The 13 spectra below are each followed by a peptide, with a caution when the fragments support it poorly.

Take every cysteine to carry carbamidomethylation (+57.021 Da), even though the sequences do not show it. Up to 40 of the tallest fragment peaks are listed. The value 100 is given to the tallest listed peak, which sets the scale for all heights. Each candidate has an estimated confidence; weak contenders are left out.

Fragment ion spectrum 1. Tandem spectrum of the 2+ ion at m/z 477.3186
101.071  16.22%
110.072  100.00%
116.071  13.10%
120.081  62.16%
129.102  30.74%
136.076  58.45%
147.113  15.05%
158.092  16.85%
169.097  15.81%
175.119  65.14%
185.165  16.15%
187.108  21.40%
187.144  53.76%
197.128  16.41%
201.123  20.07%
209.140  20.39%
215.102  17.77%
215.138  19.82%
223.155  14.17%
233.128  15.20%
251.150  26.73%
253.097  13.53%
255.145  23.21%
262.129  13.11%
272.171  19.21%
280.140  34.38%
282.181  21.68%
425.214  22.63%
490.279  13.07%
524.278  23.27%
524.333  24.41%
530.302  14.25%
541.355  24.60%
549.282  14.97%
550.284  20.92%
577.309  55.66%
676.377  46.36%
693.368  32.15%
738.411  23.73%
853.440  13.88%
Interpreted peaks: y_1-NH3+ 158.092; y_1+ 175.119; b_2+ 201.123; b_3-H2O+ 282.181; y_4-NH3+ 524.333; y_4+ 541.355
First choice: LSVIPVR(+14.02)R 40%

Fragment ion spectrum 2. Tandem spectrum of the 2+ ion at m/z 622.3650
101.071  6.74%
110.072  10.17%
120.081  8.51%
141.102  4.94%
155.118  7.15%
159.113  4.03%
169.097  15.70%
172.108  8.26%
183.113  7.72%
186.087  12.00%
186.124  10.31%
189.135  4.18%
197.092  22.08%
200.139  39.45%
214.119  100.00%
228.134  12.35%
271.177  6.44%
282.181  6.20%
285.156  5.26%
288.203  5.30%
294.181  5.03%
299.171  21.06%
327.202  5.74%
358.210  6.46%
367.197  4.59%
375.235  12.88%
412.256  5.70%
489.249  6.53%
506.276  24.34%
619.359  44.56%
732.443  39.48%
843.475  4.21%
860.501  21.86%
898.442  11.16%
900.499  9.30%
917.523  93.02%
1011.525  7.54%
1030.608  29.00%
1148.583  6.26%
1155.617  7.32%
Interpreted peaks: immonium Q 101.071; y_1-NH3+ 172.108; int. GQ 186.087; a_2+ 186.124; y_1+ 189.135; b_2-NH3+ 197.092; int. NI-CO 200.139; b_2+ 214.119; int. NI 228.134; y_2-NH3+ 271.177; int. NIG 285.156; y_2+ 288.203; int. IGQ 299.171; b_3+ 327.202; y_3-NH3+ 358.210; b_4-NH3+ 367.197; y_3+ 375.235; int. IGQI 412.256; y_4-NH3+ 489.249; y_4+ 506.276; y_5+ 619.359; y_6+ 732.443; y_7-NH3+ 843.475; y_7+ 860.501; y_8-NH3+ 900.499; y_8+ 917.523; y_9+ 1030.608
First choice: VNIGQIIMSVR(+14.02) 90%
Elemental formula: C54H98N16O15S; Precursor mass error: +2.9 ppm; Backbone bonds with an ion: 9 of 10; Source protein: 60S ribosomal protein L10 (NCU08964, Q7S7F0); Order not fixed by the main ion series: V1-N2

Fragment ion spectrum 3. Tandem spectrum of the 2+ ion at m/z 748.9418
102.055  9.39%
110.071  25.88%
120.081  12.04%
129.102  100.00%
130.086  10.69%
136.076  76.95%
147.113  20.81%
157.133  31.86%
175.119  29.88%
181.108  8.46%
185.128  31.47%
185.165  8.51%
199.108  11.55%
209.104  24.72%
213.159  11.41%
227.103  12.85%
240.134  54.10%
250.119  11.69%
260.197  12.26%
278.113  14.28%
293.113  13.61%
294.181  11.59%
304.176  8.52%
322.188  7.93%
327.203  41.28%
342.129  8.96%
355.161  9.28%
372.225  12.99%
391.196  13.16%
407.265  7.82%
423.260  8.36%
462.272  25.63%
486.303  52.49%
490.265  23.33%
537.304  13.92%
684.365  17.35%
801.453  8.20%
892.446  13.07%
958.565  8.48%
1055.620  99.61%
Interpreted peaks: immonium E 102.055; a_2+ 157.133; y_1+ 175.119; b_2+ 185.128; int. KPT 327.203; y_9+ 958.565; y_10+ 1055.620
First choice: ALEKPTGANTLLLR 75%

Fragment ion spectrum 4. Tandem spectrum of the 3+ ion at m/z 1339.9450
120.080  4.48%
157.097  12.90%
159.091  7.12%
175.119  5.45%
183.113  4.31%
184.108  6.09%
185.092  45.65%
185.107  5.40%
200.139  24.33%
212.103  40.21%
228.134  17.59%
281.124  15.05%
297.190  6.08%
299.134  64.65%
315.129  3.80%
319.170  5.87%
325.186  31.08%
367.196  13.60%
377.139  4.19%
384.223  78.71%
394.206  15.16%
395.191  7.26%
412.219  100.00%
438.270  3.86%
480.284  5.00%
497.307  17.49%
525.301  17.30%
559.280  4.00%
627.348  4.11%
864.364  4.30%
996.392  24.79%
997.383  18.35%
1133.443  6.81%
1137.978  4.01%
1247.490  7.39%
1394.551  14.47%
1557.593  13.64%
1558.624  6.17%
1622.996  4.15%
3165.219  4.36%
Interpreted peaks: immonium F 120.080; a_2+ 157.097; immonium W 159.091; y_1+ 175.119; int. PN-CO 184.108; b_2+ 185.092; int. NI-CO 200.139; int. PN 212.103; int. NI 228.134; b_3-H2O+ 281.124; b_3+ 299.134; int. DQA 315.129; y_3+ 319.170; int. PNI 325.186; a_4+ 384.223; b_4-H2O+ 394.206; b_4-NH3+ 395.191; b_4+ 412.219; int. PNII 438.270; a_5+ 497.307; b_5+ 525.301; y_15++ 864.364; y_9+ 996.392; y_10+ 1133.443; y_11+ 1247.490; y_12+ 1394.551; y_13+ 1557.593
First choice: SPNIIFNDADIDQAIDWVNFGIYFNHGQTCCAGSR with an M+2 precursor 45%; else SPNIIFNDADIDQAIDWVN(+0.98)FGIYFNHGQTCCAGSR with an M+1 precursor 40%
Source protein: Aldehyde dehydrogenase (NCU03415, Q1K5E9)

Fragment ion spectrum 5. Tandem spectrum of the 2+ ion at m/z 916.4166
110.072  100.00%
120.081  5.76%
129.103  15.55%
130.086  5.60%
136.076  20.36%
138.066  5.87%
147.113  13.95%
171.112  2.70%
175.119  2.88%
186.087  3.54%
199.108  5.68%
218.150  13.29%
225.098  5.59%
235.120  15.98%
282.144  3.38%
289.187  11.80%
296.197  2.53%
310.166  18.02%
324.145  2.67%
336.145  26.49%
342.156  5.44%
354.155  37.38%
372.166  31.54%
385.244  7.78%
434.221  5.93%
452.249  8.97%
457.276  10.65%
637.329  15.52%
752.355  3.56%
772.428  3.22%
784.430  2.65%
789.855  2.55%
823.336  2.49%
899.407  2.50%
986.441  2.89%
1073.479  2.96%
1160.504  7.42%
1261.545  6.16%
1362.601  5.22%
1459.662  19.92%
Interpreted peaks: immonium H 110.072; immonium F 120.081; y_1-H2O+ 129.103; y_1-NH3+ 130.086; immonium Y 136.076; y_1+ 147.113; int. PT-CO 171.112; int. GQ 186.087; int. PT 199.108; y_2+ 218.150; int. SH 225.098; int. HP 235.120; y_3+ 289.187; b_3-H2O+ 354.155; b_3+ 372.166; y_4+ 452.249; y_6+ 637.329; y_7+ 752.355; y_15-H2O++ 789.855; y_9+ 986.441; y_10+ 1073.479; y_11+ 1160.504; y_12+ 1261.545; y_13+ 1362.601; y_14+ 1459.662
First choice: FSHPTTSSSFDGQYAAK with an M+1 precursor 99%
Elemental formula: C81H115N21O28; Backbone bonds with an ion: 12 of 16; Source protein: Increased loss of mitochondrial DNA protein 1 (NCU02229, Q7S4G4); Order not fixed by the main ion series: F1-H3, S9-F10, G12-Q13

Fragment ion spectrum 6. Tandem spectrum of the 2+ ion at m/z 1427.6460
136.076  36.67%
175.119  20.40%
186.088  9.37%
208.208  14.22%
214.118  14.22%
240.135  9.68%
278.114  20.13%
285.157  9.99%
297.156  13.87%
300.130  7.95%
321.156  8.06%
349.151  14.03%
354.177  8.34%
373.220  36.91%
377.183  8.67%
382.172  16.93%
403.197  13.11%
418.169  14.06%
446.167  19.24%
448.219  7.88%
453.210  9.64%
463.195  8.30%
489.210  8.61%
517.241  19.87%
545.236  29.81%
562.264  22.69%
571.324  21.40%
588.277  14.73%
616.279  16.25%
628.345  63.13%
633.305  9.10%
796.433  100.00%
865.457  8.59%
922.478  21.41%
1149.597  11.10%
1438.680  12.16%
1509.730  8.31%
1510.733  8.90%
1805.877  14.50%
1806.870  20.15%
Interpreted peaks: immonium Y 136.076; y_1+ 175.119; b_3+ 186.088; int. NV 214.118; int. YN 278.114; int. NVA 285.157; int. PAQ 297.156; a_4+ 321.156; b_4+ 349.151; y_3+ 373.220; int. YNV 377.183; b_5-NH3+ 446.167; int. AYNV 448.219; b_5+ 463.195; b_6-NH3+ 545.236; b_6+ 562.264; y_5+ 571.324; b_7-NH3+ 616.279; y_6+ 628.345; b_7+ 633.305; y_8+ 796.433; y_9-H3PO4+ 865.457; y_10-H3PO4+ 922.478; y_12-H3PO4+ 1149.597; y_15-H3PO4+ 1438.680; y_16-H3PO4+ 1509.730; y_16-H3PO4+ isotope 1510.733; y_19-H3PO4+ 1805.877; y_19-H3PO4+ isotope 1806.870
First choice: GGAYNVATTNPAQASSDNLGS(+79.97)PAGPTPTR with an M+2 precursor 99%
Elemental formula: C115H183N36O47P; Backbone bonds with an ion: 10 of 28; Source protein: Transcription factor RfeG (NCU01938, V5IRE0); Order not fixed by the main ion series: G1-A3, T8-S21, P22-A23, P25-T26, P27-T28

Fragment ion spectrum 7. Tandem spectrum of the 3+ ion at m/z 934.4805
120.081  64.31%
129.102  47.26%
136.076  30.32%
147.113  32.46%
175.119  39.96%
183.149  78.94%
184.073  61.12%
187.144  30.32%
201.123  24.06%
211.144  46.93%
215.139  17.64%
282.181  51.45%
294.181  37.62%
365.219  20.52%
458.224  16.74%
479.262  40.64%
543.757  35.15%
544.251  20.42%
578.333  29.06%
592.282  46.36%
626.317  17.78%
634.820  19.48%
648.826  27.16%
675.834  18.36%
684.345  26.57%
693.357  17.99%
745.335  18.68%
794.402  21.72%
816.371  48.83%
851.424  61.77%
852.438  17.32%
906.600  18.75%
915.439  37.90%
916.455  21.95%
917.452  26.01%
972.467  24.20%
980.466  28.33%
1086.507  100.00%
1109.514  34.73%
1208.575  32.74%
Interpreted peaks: nothing assigned
First choice: no confident match

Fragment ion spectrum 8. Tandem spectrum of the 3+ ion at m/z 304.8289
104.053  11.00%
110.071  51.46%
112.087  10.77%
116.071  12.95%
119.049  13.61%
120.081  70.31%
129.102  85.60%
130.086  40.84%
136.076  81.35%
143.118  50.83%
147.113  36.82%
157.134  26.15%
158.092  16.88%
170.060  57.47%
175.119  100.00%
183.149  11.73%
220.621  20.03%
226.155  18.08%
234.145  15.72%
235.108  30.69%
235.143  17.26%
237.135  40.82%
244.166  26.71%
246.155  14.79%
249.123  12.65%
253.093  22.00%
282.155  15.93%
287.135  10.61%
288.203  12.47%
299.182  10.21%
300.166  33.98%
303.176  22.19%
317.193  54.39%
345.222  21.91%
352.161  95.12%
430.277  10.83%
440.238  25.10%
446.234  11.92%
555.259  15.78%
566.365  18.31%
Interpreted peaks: nothing assigned
First choice: none found

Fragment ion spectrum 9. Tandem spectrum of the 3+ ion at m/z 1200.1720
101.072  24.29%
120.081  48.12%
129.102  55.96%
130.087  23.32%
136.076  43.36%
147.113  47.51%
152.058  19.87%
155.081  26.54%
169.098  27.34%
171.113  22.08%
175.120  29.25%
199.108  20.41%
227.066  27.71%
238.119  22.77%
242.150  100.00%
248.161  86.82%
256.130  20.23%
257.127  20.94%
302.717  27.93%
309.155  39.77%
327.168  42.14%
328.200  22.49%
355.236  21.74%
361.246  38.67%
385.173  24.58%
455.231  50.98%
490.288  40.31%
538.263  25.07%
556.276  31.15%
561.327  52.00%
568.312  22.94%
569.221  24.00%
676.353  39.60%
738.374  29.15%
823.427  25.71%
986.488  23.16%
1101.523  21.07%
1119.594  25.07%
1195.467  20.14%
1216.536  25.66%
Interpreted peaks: immonium Q 101.072; immonium F 120.081; y_1-H2O+ 129.102; y_1-NH3+ 130.087; immonium Y 136.076; y_1+ 147.113; int. PG 155.081; int. PT-CO 171.113; int. PT 199.108; int. PGT-H2O 238.119; b_2+ 242.150; y_2+ 248.161; int. PGT 256.130; int. QQ 257.127; int. PTQ-H2O 309.155; int. PTQ 327.168; b_3+ 355.236; y_3+ 361.246; int. PGTE 385.173; y_4+ 490.288; int. PTQQT 556.276; y_5+ 561.327; y_6+ 676.353; y_7+ 823.427; y_8+ 986.488; y_9+ 1101.523; y_21-H3PO4++ 1195.467; y_10+ 1216.536
First choice: LQLPTQQTSLPGTES(+79.97)DDDEDMDDYFDAEITK with an M+1 precursor 30%; else LQLPTQQTS(+79.97)LPGTESDDDEDMDDYFDAEITK with an M+1 precursor 20%; else LQLPTQQTSLPGT(+79.97)ESDDDEDMDDYFDAEITK with an M+1 precursor 15%; else LQLPTQQT(+79.97)SLPGTESDDDEDMDDYFDAEITK with an M+1 precursor 10%

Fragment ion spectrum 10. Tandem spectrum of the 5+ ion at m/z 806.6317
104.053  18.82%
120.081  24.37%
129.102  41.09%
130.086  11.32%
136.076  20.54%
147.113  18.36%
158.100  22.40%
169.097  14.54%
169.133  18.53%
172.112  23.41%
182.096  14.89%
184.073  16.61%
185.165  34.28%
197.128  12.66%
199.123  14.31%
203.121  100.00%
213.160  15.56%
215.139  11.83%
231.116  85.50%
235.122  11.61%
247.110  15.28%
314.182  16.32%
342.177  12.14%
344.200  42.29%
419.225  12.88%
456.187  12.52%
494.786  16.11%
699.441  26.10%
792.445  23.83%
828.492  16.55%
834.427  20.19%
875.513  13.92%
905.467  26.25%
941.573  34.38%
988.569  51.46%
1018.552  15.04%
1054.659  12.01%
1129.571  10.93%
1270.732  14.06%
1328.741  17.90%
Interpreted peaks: immonium M 104.053; immonium F 120.081; y_1-H2O+ 129.102; y_1-NH3+ 130.086; immonium Y 136.076; y_1+ 147.113; int. PA 169.097; int. VP-CO 169.133; int. VL-CO 185.165; int. VP 197.128; a_2+ 203.121; int. VL 213.160; b_2+ 231.116; b_3+ 344.200; y_10++ 494.786; y_8+ 792.445; y_10+ 988.569; b_11+ 1018.552; b_12-H2O+ 1129.571; y_14+ 1328.741
First choice: MVLVGAGGVPHEQLVEMADKYFSKLPATAPVSSASILSK with an M+1 precursor 60%

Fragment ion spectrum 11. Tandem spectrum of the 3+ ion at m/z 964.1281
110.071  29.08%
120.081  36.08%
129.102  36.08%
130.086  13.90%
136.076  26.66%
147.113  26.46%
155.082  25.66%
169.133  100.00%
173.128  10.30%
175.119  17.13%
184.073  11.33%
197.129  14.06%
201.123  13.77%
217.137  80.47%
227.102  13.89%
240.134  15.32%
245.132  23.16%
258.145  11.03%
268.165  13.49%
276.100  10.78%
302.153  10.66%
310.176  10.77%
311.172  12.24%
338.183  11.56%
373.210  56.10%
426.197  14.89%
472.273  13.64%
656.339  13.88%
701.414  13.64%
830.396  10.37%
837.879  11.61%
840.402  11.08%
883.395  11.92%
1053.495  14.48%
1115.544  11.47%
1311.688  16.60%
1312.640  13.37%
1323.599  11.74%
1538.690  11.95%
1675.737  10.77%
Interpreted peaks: immonium H 110.071; y_1-H2O+ 129.102; y_1-NH3+ 130.086; immonium Y 136.076; y_1+ 147.113; a_2+ 217.137; int. GSL-H2O 240.134; b_2+ 245.132; int. GSL 258.145; int. MGS 276.100; b_3+ 302.153; y_2+ 310.176; y_16++ 837.879; y_7+ 883.395; y_9+ 1053.495
First choice: IMGSLDVTADLVHSGAGPDGIDLEDTYK with an M+1 precursor 90%
Elemental formula: C124H197N31O46S; Backbone bonds with an ion: 7 of 27; Source protein: rRNA biogenesis protein RRP5 (NCU06272, Q7SB69); Order not fixed by the main ion series: I1-M2, S4-V12, H13-D19, G20-I21, D22-T26

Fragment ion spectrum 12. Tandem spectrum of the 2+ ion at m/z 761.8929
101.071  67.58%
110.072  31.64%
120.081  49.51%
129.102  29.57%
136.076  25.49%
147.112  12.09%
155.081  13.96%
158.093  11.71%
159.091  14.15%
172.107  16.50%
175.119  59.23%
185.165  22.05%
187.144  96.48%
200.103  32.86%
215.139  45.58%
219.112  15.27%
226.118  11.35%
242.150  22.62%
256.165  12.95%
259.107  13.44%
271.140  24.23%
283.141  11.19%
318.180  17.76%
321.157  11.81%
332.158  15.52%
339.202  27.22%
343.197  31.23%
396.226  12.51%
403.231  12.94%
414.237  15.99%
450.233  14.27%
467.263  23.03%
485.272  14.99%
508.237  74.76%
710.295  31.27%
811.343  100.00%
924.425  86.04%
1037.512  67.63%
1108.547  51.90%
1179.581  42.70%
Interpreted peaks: immonium Q 101.071; y_1-NH3+ 158.093; int. QA-CO 172.107; y_1+ 175.119; a_2+ 187.144; int. QA 200.103; b_2+ 215.139; int. LQ 242.150; int. AAL 256.165; int. QAA 271.140; b_3+ 343.197; b_4-H2O+ 396.226; b_4+ 414.237; b_5-H2O+ 467.263; b_5+ 485.272; y_4+ 508.237; y_6+ 710.295; y_7+ 811.343; y_8+ 924.425; y_9+ 1037.512; y_10+ 1108.547; y_11+ 1179.581
First choice: TLQAALITSDMAMR with an M+1 precursor 99%
Elemental formula: C63H112N18O21S2; Backbone bonds with an ion: 9 of 13; Source protein: 20S-pre-rRNA D-site endonuclease NOB1 (NCU08904, Q7S0A4); Order not fixed by the main ion series: T1-L2, S9-D10, M11-M13

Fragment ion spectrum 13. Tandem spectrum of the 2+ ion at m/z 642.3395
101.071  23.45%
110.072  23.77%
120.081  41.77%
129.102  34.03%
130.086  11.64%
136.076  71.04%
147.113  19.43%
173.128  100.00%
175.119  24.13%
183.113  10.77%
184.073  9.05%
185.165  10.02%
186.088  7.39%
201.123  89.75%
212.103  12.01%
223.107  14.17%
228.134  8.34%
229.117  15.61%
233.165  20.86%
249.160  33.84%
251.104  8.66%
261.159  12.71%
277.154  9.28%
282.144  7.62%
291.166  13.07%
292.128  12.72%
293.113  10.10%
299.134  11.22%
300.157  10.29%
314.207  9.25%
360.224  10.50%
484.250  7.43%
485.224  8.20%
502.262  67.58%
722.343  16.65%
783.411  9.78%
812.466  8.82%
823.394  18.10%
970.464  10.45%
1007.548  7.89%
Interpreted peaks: immonium F 120.081; y_1-H2O+ 129.102; y_1-NH3+ 130.086; immonium Y 136.076; y_1+ 147.113; a_2+ 173.128; b_2-H2O+ 183.113; b_2+ 201.123; int. PN 212.103; int. LF-CO 233.165; int. LF 261.159; y_3+ 291.166; int. PNS 299.134; b_3+ 314.207; y_5-H2O+ 484.250; y_5+ 502.262; y_7+ 722.343; y_8+ 823.394; y_9+ 970.464
First choice: TVLFTGYPNSGK 99%
Elemental formula: C59H90N14O18; Precursor mass error: +6.8 ppm; Backbone bonds with an ion: 7 of 11; Source protein: Sulfate adenylyltransferase (cys-11, Q7SE75); Order not fixed by the main ion series: T1-V2, G6-Y7, P8-N9, S10-G11

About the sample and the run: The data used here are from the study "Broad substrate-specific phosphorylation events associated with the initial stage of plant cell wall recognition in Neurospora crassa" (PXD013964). Sampled organism(s): Neurospora crassa. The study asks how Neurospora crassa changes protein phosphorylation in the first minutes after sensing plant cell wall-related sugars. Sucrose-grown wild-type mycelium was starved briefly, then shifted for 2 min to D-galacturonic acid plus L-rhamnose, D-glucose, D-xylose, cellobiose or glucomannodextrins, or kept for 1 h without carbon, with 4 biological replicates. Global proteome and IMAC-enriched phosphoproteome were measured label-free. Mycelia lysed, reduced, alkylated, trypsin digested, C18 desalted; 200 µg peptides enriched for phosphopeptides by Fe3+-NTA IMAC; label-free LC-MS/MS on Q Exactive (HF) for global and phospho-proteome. Digestion enzyme: trypsin.